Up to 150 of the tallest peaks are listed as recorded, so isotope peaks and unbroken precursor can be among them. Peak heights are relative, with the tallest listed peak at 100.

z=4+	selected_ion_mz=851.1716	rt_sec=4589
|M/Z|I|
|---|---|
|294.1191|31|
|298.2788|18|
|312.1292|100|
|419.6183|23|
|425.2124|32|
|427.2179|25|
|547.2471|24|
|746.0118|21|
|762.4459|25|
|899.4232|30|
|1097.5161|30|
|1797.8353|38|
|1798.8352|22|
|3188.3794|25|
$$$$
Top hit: SSHLPTEVTEKPQAVPVSFEFTEAKDENER
Confidence: possible
Observed mass: 3400.657 Da
Peak assignments:
* 294.12 = b3-H2O
* 312.13 = b3
* 425.21 = b4
* 427.22 = internal-PTEV
* 547.25 = y4
* 899.42 = y15 2+
* 1797.84 = y15
* 1798.84 = y15 13C

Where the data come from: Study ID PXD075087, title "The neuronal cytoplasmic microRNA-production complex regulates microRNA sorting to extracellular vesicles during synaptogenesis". The sample originates from Rattus norvegicus. Experimental condition: material: primary embryonic neurons; time: 7 days in vitro; treatment: TRBP antibody immunoprecipitation. The digesting enzyme was trypsin. MS used: Q Exactive Plus.